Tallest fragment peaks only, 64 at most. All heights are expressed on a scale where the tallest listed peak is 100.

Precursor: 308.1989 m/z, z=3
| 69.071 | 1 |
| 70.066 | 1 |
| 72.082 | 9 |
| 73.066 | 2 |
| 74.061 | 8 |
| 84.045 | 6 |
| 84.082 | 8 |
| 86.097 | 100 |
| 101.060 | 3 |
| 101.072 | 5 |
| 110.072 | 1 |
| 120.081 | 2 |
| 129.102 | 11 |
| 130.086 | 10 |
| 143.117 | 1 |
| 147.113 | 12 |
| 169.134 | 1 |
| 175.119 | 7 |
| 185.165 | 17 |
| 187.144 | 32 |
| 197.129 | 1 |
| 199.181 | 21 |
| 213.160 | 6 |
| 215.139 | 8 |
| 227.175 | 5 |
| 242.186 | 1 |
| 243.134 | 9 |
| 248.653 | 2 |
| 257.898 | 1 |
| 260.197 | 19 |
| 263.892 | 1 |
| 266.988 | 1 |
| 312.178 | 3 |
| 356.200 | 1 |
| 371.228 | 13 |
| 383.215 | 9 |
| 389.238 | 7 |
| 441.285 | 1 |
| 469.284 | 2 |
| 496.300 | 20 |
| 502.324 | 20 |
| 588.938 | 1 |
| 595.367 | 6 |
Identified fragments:
175.119	y1 +R
312.178	y2 +H
383.215	y3 +A
496.300	y4 +I
248.653	y4++
595.367	y5 +V
215.139	b2 +TL
197.129	b2-H2O
74.061	a1
187.144	a2
185.165	int(IV-CO)
199.181	int(LI-CO)
213.160	int(IV)
227.175	int(LI)
72.082	Imm-V
86.097	Imm-L/I
110.072	Imm-H
Match: TLIVIAHR - 99%
Modifications: none | Formula: C42H75N13O10 | Calculated monoisotopic mass: 921.5760 Da | Precursor error: -1.2 ppm | Explained intensity: 64% | Bond coverage: 6 of 7 | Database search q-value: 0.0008 | Order not shown by the fragments: T1-L2

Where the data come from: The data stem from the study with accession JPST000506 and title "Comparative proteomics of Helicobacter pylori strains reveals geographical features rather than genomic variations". Recorded for this sample: organism: Helicobacter pylori. Enzymatic digestion was performed using trypsin.